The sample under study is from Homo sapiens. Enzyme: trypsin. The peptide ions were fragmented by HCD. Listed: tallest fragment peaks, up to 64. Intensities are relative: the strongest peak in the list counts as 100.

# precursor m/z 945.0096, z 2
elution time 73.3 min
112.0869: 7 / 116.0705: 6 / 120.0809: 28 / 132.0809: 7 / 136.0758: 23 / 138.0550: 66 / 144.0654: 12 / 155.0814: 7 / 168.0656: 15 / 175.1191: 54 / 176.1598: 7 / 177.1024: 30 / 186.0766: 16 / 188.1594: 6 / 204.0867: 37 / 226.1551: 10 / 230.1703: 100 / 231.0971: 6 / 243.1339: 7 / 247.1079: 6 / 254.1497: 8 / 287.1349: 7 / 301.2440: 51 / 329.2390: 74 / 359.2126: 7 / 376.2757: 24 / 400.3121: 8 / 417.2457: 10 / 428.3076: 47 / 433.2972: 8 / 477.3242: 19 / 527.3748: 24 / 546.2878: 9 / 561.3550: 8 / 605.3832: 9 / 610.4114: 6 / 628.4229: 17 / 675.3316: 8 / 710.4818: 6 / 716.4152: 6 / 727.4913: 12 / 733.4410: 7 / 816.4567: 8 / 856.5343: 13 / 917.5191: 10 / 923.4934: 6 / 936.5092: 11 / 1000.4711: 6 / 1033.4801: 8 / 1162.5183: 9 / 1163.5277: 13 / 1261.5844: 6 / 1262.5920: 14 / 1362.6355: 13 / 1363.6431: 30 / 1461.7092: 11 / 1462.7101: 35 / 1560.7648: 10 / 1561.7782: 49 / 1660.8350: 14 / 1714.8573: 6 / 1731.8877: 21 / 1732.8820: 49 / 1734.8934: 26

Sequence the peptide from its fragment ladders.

Precursor at m/z 945.0096 and 2+, hence neutral mass 1888.005 Da.

The y series goes from the C-terminus, and its starting value is water plus a proton (19.018):
y1 175.1191: +156.1013 = R
y3 417.2457: +242.1266 = possibly E + L/I (order not shown)
y4 546.2878: +129.0421 = E
y5 675.3316: +129.0438 = E
y 1033.4801: +358.1485 = a gap that this step does not resolve
y 1162.5183: +129.0382 = E
y 1261.5844: +99.0661 = V
y 1362.6355: +101.0511 = T
y 1461.7092: +99.0737 = V
y 1560.7648: +99.0556 = V
MH+ minus the last y ion: 328.25 = V with the terminal +229.16

b series (read from the N-terminus; start 1.007, a proton):
b1 329.2390: +328.2317 = V with the terminal +229.16
b2 428.3076: +99.0686 = V
b3 527.3748: +99.0672 = V
b4 628.4229: +101.0481 = T
b5 727.4913: +99.0684 = V
b6 856.5343: +129.0430 = E

These steps get as far as (tmt)-VVVTVE(358.1485 Da)EE(242.1266 Da)R, leaving the gaps open.

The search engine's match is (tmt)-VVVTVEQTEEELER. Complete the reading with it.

QTE accounts for the 358.1485 gap (calc. 358.149).
LE accounts for the 242.1266 gap (calc. 242.127).
Its calculated mass is 1887.999 Da, and the precursor gives 1888.005.

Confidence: 99%
Assignments: Imm-R-NH3 112.0869, y(1) 175.1191, whole tag 230.1703, y(2)-NH3 287.1349, a(1) 301.2440, b(1) 329.2390, a(2) 400.3121, y(3) 417.2457, b(2) 428.3076, b(3) 527.3748, y(4) 546.2878, b(4)-H2O 610.4114, b(4) 628.4229, y(5) 675.3316, b(5) 727.4913, b(6) 856.5343, y(8) 1033.4801, y(9) 1162.5183, y(9) iso1 1163.5277, y(10) 1261.5844, y(11) 1362.6355, y(12) 1461.7092, y(13) 1560.7648